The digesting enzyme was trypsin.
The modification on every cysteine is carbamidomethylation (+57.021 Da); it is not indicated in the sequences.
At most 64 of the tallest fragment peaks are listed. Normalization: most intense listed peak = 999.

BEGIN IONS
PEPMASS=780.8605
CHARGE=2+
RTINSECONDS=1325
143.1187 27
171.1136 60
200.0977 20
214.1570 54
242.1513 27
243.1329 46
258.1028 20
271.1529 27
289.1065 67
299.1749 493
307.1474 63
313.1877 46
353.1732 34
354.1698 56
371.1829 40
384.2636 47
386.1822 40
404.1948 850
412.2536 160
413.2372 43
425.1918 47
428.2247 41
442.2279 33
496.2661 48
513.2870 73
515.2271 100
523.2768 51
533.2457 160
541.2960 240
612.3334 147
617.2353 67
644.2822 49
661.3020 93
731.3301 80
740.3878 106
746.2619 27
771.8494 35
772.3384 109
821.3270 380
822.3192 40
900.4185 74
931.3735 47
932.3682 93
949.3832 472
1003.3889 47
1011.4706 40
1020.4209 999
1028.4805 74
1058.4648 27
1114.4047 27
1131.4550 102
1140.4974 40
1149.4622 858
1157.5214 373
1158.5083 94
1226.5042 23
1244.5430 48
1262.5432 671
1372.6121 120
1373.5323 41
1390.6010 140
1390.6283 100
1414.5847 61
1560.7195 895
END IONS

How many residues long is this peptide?
The peptide is 13 residues long.

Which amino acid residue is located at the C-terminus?
It is lysine (K).

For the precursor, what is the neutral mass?
The value is 1559.706 Da, the product of (m/z − 1.00728) and 2.

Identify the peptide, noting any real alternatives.
VAQLEAQCQEPCK
Confidence: near certain

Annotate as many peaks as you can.
1020.4209 -> y(8); 1149.4622 -> y(9); 404.1948 -> y(3); 1262.5432 -> y(10); 299.1749 -> b(3); 949.3832 -> y(7); 821.3270 -> y(6); 1157.5214 -> b(10); 541.2960 -> b(5); 412.2536 -> b(4); 612.3334 -> b(6); 1390.6010 -> y(11); 1372.6121 -> y(11)-H2O; 772.3384 -> prec-NH3++; 740.3878 -> b(7); 1131.4550 -> y(9)-H2O; 515.2271 -> y(4)-H2O; 661.3020 -> y(5); 932.3682 -> y(7)-NH3; 731.3301 -> y(12)++; 1028.4805 -> b(9); 900.4185 -> b(8); 307.1474 -> y(2); 1414.5847 -> b(12); 171.1136 -> b(2); 1244.5430 -> y(10)-H2O; 931.3735 -> y(7)-H2O; 1003.3889 -> y(8)-NH3; 243.1329 -> int. LE; 313.1877 -> int. AQL; 1140.4974 -> b(10)-NH3; 386.1822 -> y(3)-H2O; 771.8494 -> prec-H2O++; 442.2279 -> int. AQLE; 242.1513 -> int. QL; 143.1187 -> a(2)

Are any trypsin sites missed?
It has none.

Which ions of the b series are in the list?
b2, b3, b4, b5, b6, b7, b8, b9, b10 and b12.